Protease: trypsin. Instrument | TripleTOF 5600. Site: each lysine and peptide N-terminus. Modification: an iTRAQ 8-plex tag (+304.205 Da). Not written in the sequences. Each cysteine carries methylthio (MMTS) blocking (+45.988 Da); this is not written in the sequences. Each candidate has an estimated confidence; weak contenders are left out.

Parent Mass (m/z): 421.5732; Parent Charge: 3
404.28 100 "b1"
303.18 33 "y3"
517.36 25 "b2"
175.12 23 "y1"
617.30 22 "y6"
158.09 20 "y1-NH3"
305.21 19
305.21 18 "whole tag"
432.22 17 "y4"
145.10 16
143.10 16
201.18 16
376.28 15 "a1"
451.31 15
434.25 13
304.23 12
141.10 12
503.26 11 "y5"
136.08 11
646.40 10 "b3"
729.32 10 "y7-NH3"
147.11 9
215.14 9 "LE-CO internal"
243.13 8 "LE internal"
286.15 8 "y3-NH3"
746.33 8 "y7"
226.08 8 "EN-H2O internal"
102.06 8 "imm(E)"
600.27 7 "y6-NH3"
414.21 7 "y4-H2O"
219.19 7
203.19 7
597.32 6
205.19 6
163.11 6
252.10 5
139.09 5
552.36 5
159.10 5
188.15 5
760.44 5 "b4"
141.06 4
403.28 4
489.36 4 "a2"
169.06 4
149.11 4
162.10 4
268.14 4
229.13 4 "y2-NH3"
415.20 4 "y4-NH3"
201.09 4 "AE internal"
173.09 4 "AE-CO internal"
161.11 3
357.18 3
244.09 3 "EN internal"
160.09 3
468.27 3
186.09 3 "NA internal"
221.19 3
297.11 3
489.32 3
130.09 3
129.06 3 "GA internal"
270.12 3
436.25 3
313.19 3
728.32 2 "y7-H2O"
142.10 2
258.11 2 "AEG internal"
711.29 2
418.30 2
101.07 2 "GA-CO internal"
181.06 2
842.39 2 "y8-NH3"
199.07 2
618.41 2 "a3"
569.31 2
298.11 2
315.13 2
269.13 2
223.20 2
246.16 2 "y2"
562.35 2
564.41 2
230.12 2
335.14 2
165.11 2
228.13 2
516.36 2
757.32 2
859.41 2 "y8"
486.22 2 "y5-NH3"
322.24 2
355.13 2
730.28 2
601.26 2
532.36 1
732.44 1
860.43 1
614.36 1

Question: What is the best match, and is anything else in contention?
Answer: VLENAEGAR [firm, 99%]

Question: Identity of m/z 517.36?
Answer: The peak at m/z 517.36 is the ion b2, which here means the first 2 residues (VL), charge 1+.

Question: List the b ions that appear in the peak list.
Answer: b1, b2, b3 and b4.

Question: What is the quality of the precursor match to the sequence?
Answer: Calculated m/z: 421.5717; error: +3.5 ppm.